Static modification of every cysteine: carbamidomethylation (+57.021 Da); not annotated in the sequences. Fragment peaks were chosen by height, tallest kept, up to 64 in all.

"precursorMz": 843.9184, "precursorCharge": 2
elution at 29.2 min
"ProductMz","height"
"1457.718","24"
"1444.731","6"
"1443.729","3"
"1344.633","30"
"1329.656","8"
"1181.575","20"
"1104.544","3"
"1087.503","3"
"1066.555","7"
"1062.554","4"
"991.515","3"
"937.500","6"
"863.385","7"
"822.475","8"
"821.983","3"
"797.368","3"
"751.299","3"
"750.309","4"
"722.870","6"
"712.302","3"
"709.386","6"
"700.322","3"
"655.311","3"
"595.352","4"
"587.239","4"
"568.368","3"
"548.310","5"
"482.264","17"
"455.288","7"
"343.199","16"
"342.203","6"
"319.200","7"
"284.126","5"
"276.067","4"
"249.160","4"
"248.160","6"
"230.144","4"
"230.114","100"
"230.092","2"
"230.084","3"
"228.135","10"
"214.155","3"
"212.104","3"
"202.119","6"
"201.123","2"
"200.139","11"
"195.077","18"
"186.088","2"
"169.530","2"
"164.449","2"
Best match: TQIYDEDLNIYATK
P(correct): 99%
Lower-ranked matches: nothing close
Modified residues: none | Intensity explained: 67% | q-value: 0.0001 | Precursor neutral mass: 1685.822 Da | Order taken from the database: T1-Q2, T13-K14
Peak labels: 230.114: b(2) | 1344.633: y(11) | 1457.718: y(12) | 1181.575: y(10) | 482.264: y(4) | 343.199: b(3) | 200.139: int. LN-28 | 228.135: int. LN | 822.475: y(7) | 1066.555: y(9) | 319.200: y(3) | 709.386: y(6) | 937.500: y(8) | 202.119: a(2) | 248.160: y(2) | 595.352: y(5) | 212.104: b(2)-18

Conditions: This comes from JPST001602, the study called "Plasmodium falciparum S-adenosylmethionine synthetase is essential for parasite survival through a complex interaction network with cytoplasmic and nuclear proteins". Sample details: organism: Plasmodium falciparum; strain: NF54; extract: streptavidin pull-down of biotinylated proteins; method: nanoLC-MS/MS Orbitrap Exploris 480 DDA positive mode. Proteins were proteolysed with trypsin. Peptide fragmentation: HCD.